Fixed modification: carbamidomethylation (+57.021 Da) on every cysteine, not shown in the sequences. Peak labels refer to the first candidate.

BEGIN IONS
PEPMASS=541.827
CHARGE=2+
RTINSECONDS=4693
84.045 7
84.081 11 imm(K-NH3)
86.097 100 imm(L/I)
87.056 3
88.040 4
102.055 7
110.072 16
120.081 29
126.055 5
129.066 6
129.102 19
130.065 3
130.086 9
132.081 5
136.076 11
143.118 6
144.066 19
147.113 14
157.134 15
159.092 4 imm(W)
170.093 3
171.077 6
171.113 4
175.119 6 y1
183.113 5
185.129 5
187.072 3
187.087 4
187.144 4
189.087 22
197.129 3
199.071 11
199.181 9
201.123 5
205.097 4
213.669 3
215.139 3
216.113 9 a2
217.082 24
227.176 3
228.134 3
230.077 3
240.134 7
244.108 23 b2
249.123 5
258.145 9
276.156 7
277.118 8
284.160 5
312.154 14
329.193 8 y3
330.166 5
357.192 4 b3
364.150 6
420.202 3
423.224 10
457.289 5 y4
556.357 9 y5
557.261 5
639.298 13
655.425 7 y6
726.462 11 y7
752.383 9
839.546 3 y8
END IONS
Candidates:
  GWIAVVKPGR [99%]
Modifications: none
Calculated mass: 1081.6396 Da
Share of listed intensity explained: 33%
Bond coverage: 7 of 9
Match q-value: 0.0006
From protein: Large ribosomal subunit protein uL16 (rplP, Q99S28)
Residues: 92-101
Precursor neutral mass: 1081.639 Da
Residues the ladder does not order: G1-W2, P8-G9

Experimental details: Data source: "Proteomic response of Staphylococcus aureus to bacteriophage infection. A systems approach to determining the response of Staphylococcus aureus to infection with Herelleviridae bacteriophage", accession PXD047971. In terms of species, the sample is from Staphylococcus aureus. Conditions of this sample: strain: SA191REV (sequence type 239); material: cells; medium: LB. Proteins were cut into peptides with trypsin. The mass spectrometer was Q Exactive HF.